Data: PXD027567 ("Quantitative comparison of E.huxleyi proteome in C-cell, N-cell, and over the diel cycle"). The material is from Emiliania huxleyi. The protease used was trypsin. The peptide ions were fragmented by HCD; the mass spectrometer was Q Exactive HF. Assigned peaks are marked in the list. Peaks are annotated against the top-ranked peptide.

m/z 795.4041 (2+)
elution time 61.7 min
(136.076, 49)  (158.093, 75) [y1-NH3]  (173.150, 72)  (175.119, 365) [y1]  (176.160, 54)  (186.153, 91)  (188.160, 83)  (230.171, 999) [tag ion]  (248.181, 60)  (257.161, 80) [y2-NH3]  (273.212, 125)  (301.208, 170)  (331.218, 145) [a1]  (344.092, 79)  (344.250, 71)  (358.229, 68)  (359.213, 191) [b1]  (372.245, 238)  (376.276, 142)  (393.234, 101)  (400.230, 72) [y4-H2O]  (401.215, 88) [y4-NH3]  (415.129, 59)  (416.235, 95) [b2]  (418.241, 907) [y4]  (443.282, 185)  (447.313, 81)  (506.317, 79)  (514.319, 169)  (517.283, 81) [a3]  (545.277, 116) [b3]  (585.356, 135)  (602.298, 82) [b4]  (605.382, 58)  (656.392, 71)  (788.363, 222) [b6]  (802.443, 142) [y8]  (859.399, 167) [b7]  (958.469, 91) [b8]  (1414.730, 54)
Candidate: [+229.1629]-EGEGADAVVDGSVR [almost certain, 99%]
Modifications: a TMT 6/10/11-plex tag on the N-terminus; Chemical formula: C62[13C]4H109N18[15N]O26; Monoisotopic mass: 1588.7896 Da; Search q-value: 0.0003; Measured neutral mass: 1588.794 Da; Residues the ladder does not order: A5-D6, V9-D10, G11-V13